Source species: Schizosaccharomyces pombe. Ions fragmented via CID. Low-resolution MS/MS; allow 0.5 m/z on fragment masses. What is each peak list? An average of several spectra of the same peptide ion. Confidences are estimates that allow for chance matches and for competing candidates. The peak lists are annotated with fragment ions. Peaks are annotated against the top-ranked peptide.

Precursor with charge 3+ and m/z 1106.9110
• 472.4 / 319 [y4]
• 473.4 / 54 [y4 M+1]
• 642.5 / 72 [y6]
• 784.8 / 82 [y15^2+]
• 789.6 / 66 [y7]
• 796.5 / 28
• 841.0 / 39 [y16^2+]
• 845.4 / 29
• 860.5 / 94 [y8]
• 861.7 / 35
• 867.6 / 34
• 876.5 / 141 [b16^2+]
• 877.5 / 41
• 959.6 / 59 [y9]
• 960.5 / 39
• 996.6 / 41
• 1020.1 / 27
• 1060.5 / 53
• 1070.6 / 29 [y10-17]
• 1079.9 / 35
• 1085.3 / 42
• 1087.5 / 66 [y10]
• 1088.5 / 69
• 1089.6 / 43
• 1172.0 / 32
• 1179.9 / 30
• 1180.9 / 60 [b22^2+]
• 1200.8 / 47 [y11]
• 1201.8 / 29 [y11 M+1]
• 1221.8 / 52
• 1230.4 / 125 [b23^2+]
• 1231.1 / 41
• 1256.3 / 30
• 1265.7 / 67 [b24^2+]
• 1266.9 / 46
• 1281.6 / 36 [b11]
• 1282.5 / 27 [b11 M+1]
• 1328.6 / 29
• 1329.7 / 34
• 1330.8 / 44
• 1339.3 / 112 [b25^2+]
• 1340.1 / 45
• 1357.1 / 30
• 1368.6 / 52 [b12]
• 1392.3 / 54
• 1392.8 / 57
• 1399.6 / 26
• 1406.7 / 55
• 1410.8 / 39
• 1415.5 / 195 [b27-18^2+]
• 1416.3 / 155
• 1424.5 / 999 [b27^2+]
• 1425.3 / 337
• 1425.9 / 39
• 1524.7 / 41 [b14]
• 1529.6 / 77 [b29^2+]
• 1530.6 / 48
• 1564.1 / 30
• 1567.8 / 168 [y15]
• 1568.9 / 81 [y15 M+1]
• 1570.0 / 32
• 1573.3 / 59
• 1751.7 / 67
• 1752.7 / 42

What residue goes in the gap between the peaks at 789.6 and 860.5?
Between the peaks lies a gap of 70.9, matching alanine (A), for which the residue mass is 71.0.

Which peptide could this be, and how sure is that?
LQVEHPTTEM[+15.9949]VSGVNLPAAQLQVAM[+15.9949]GLPLSR
Confidence in the match: secure, 99%

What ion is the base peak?
The signal at m/z 1424.5 is annotated b27^2+: the first 27 residues (LQVEHPTTEMVSGVNLPAAQLQVAMGL), charge 2+.

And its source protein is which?
Acetyl-CoA carboxylase (cut6, P78820), residues 394 to 424.